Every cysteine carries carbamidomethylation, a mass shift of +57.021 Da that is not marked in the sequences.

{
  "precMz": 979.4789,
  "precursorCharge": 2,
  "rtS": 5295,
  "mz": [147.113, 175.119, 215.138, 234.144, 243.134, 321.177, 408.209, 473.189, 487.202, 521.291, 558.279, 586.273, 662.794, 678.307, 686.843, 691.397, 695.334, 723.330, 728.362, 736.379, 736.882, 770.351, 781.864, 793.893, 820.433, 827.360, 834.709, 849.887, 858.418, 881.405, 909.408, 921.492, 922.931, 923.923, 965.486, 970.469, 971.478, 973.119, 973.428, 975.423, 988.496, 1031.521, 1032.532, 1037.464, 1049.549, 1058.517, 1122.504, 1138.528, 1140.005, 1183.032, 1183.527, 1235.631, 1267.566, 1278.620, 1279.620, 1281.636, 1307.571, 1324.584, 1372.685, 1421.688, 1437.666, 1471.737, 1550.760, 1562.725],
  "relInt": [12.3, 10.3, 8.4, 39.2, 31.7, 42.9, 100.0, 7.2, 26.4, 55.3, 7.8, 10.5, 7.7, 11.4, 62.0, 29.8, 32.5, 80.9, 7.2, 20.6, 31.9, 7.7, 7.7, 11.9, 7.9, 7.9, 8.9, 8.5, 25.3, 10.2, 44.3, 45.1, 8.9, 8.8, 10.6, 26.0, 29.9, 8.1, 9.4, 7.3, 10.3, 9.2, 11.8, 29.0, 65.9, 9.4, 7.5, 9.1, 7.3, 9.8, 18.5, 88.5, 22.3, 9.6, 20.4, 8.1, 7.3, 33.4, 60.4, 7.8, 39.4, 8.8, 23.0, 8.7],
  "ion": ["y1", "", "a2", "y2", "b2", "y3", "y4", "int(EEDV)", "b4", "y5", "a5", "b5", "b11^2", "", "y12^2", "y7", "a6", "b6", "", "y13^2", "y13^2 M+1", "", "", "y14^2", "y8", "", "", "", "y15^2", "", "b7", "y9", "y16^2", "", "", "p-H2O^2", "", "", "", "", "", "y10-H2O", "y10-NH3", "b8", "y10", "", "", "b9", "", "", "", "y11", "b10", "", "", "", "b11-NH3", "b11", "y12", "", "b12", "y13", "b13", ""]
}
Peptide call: IEEDVHWQTEGIISSSK [very strong]
Mods: none | Molecular formula: C85H132N22O31 | Theoretical neutral mass: 1956.9429 Da | Error: +0.2 ppm | Matched intensity: 81% | Bond coverage: 16 of 16 | Protein match: Leucine-rich repeat and calponin homology domain-containing protein 1 (LRCH1, Q9Y2L9) | Protein's organism: Homo sapiens | Observed mass: 1956.943 Da | Residues the ladder does not order: none

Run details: Species of origin: Homo sapiens. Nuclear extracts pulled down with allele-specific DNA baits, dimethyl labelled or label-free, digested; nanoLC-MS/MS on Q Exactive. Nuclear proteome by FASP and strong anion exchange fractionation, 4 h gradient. Experimental condition: strain: LoVo. Proteolysis was carried out with trypsin. Fragmentation used: HCD.